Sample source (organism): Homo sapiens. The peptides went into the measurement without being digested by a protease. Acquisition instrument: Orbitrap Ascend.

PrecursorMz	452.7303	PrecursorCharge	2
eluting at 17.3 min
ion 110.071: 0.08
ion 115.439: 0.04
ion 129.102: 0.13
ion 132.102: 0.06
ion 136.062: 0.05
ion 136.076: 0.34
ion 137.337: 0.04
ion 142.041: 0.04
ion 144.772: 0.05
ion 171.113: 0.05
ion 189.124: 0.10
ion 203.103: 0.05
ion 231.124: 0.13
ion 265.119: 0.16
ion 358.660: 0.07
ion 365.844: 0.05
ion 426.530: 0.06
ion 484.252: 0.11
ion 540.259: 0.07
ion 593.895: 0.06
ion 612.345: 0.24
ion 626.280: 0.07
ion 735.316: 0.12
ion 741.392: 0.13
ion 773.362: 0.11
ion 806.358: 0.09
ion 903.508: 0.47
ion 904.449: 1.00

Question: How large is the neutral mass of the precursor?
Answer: By the relation M = (m/z − 1.00728) × 2, M is 903.446 Da.

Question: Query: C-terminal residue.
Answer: Residue: leucine or isoleucine (L/I).

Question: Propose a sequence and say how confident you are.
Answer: YEKHSAGL
Certainty: 99%
Runners-up: n/a

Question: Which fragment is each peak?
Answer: 110.071 is Imm-H, 132.102 is y1, 136.076 is Imm-Y, 171.113 is y2-18, 189.124 is y2, 265.119 is a2, 484.252 is y5, 540.259 is b4-18, 612.345 is y6, 741.392 is y7, 773.362 is b7, 904.449 is precursor

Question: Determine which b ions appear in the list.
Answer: b7.

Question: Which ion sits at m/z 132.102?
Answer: m/z 132.102 corresponds to y1, i.e. the last residue (L), charge 1+.